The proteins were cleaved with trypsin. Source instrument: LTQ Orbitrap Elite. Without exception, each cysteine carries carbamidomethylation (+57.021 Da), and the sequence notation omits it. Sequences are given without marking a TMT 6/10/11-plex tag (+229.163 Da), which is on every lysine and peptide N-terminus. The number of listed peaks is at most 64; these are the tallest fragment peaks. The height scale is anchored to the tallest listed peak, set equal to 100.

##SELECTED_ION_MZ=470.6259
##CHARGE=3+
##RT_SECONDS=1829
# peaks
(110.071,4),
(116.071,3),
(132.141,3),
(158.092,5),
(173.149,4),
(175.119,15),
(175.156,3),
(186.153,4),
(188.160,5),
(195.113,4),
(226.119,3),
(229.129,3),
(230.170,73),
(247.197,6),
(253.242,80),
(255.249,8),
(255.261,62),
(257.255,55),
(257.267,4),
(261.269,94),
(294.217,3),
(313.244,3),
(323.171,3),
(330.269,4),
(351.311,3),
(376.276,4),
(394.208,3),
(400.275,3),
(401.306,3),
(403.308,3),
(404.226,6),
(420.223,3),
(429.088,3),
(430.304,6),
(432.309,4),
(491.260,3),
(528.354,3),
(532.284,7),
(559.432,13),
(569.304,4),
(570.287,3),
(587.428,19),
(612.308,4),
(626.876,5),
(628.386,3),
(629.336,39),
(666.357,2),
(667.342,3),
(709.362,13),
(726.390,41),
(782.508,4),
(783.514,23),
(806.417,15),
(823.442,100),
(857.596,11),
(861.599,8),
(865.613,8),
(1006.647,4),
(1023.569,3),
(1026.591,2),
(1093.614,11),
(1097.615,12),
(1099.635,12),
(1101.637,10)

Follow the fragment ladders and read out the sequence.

Precursor (3+) at m/z 470.6259: neutral mass 1408.856 Da.

For the y series, read from the C-terminus and start from water plus a proton (19.018):
y1 175.119: +156.101 = R
y ion 404.226: +229.107 = tentatively Q + T, order unknown
y ion 532.284: +128.058 = Q
y ion 629.336: +97.052 = P
y ion 726.390: +97.054 = P
y ion 823.442: +97.052 = P
Mass difference, last y ion to MH+: 586.42 = K(+229.16) with the terminal +229.16

b ladder, starting at 1.007 for a proton, read from the N-terminus:
b1 587.428: +586.421 = K(+229.16) with the terminal +229.16
b ion 1006.647: +419.219 = a gap, left open

These singly charged ions give only part of the sequence: KPPPQ{229.107}R.

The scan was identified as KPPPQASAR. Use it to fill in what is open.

ASA weighs 229.106, for the gap of 229.107.
Total: 1408.856 Da calculated, 1408.856 Da from the precursor.

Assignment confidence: 99%
Peak annotations: y1 175.119 | y4 404.226 | y5 532.284 | y6 629.336 | y7 726.390 | y8 823.442 | b1 587.428 | b1++ 294.217 | b5 1006.647 | y1-NH3 158.092 | y2-NH3 229.129 | y6-NH3 612.308 | y7-NH3 709.362 | y8-NH3 806.417 | a1 559.432 | int. PPQ 323.171 | int. PPQA 394.208 | int. PPPQ 420.223 | int. PPPQA 491.260 | intact tag 230.170